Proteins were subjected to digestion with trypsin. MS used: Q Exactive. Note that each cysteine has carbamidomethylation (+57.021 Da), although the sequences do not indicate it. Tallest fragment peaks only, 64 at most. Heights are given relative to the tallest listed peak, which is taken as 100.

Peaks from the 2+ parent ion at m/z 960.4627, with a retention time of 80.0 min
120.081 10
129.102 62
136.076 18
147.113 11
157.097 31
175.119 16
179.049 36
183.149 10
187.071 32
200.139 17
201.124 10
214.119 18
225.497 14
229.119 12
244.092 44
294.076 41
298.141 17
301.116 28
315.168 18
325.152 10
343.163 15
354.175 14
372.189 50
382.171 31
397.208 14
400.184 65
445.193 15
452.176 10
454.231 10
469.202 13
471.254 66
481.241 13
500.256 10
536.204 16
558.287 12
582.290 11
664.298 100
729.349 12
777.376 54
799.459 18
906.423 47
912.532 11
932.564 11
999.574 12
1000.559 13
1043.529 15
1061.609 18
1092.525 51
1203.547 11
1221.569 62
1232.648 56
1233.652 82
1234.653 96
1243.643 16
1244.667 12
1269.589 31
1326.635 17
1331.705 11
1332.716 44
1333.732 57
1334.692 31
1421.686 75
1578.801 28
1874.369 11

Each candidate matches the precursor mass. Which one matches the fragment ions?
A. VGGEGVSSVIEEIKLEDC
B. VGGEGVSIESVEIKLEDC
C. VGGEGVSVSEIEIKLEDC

Which one? B, VGGEGVSIESVEIKLEDC.

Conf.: confident, 99%
Marked peaks: a2 (129.102), b2 (157.097), y1 (179.049), internal GE (187.071), internal SI (201.124), b3 (214.119), internal VE (229.119), internal GGE (244.092), y2 (294.076), internal GGEG (301.116), a4 (315.168), b4-H2O (325.152), b4 (343.163), a5 (372.189), b5-H2O (382.171), b5 (400.184), internal ESVE (445.193), b6-H2O (481.241), y4 (536.204), y5 (664.298), y6 (777.376), y7 (906.423), y9 (1092.525), y10-H2O (1203.547), y10 (1221.569), y12 (1421.686)